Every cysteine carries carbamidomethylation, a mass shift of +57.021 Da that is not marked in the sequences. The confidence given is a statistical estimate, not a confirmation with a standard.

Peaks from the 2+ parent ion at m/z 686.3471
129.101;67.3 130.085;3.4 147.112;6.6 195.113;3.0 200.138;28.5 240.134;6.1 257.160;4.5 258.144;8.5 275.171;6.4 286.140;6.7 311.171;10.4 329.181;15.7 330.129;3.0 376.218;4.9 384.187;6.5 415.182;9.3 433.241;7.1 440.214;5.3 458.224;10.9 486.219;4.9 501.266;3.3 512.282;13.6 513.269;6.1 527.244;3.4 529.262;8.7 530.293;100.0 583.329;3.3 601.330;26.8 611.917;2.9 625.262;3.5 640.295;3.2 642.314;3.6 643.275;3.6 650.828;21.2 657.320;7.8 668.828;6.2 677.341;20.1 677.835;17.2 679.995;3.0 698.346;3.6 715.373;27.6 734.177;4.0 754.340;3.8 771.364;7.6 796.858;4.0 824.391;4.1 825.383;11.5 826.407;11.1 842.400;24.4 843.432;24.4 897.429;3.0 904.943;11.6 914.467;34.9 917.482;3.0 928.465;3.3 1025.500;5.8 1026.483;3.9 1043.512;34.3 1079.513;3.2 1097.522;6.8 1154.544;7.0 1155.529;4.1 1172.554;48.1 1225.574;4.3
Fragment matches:
147.112: y1 +K
275.171: y2 +Q
376.218: y3 +T
433.241: y4 +G
530.293: y5 +P
601.330: y6 +A
715.373: y7 +N
843.432: y8 +Q
914.467: y9 +A
1043.512: y10 +E
1172.554: y11 +E
650.828: y12(2+) +K
200.138: b2 +AK
329.181: b3 +E
458.224: b4 +E
529.262: b5 +A
657.320: b6 +Q
771.364: b7 +N
842.400: b8 +A
1097.522: b11 +PGT
1225.574: b12 +Q
129.101: y1-18
130.085: y1-17
257.160: y2-18
258.144: y2-17
512.282: y5-18
513.269: y5-17
698.346: y7-17
826.407: y8-17
1025.500: y10-18
1026.483: y10-17
1154.544: y11-18
1155.529: y11-17
642.314: y12-17(2+)
311.171: b3-18
440.214: b4-18
640.295: b6-17
754.340: b7-17
824.391: b8-18
1079.513: b11-18
501.266: a5
677.341: prec-18(2+)
677.835: prec-17(2+)
330.129: internal EEA
384.187: internal PGTQ
Rank 1: AKEEAQNAPGTQK 0.99
Chemical formula: C56H94N18O22
Share of listed intensity explained: 88%
Cleavages seen: 12 of 12
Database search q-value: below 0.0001
Protein: DUF676 domain-containing protein (KIW84_071827, A0A9D4VKI8)
Residues: 369-381
Observed mass: 1370.680 Da
Order not fixed by the main ion series: none

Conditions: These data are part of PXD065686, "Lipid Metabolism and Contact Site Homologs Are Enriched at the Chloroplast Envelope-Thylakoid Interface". This sample is of Lathyrus oleraceus origin. The study asks how lipids move from the chloroplast envelope to the thylakoid membrane, testing for direct membrane contacts. Pea chloroplast membranes were split into inner envelope and thylakoid fractions and then separated on continuous sucrose gradients. Serial gradient fractions were profiled by proteomics to find proteins enriched in an intermediate-density membrane population. Sample conditions: material: chloroplast membrane fraction; extract: sucrose gradient membrane fraction, in-gel tryptic digest. For digestion, trypsin was used. Recorded on Orbitrap Eclipse.